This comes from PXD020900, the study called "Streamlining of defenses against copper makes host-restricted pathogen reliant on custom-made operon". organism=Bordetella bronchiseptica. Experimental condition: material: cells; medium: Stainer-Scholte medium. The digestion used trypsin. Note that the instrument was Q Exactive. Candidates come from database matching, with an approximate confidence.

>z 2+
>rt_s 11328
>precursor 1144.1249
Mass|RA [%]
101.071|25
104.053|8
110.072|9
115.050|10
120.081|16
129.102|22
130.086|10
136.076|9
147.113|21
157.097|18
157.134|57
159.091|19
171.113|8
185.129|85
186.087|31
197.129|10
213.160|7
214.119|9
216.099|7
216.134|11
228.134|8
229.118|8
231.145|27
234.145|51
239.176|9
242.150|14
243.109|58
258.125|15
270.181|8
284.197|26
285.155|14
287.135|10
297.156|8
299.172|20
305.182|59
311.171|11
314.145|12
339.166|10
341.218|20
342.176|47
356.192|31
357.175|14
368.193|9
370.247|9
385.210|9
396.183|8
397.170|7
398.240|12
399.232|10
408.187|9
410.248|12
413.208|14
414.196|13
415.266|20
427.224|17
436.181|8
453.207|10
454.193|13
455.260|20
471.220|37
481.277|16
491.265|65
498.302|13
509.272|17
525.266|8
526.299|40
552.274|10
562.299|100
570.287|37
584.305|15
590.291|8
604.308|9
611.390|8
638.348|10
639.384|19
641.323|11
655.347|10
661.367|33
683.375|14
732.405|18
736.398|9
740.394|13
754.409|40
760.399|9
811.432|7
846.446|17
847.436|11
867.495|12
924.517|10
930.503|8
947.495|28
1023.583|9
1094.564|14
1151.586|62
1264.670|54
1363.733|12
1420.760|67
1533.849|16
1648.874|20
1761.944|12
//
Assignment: AIVGGQLDIGVLGFTNAVAWASK, very strong, 99%
Molecular formula: C105H167N27O30
Theoretical neutral mass: 2286.2372 Da
Mass error: -0.9 ppm
Share of listed intensity explained: 74%
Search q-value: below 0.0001
Species: Bordetella bronchiseptica
Order not shown by the fragments: A1-I2
Ion assignments: y5 562.299; b2 185.129; y14 1420.760; y4 491.265; y11 1151.586; y3 305.182; GGQ internal 243.109; a2 157.134; y12 1264.670; y2 234.145; VGGQ internal 342.176; b6 526.299; b8 754.409; y6 661.367; GGQL internal 356.192; GQ internal 186.087; y9 947.495; b3 284.197; Q immonium 101.071; y1-18 129.102; y1 147.113; b4 341.218; GQL internal 299.172; y16 1648.874; W immonium 159.091; b7 639.384; y7 732.405; VG internal 157.097; b6-17 509.272; y8 846.446; F immonium 120.081; y15 1533.849; AW internal 258.125; QL internal 242.150; y10 1094.564; NAV internal 285.155; QLD internal 357.175; a6 498.302; GQLD internal 414.196; y13 1363.733; b5 398.240; y17 1761.944; b9 867.495; y2-18 216.134; b10 924.517; GG internal 115.050; y1-17 130.086; TNA internal 287.135; b11 1023.583; DIGV internal 385.210; VGG internal 214.119; a5 370.247; b8-18 736.398; a7 611.390; IVG internal 270.181; IG internal 171.113; LD internal 229.118; TN internal 216.099; IV internal 213.160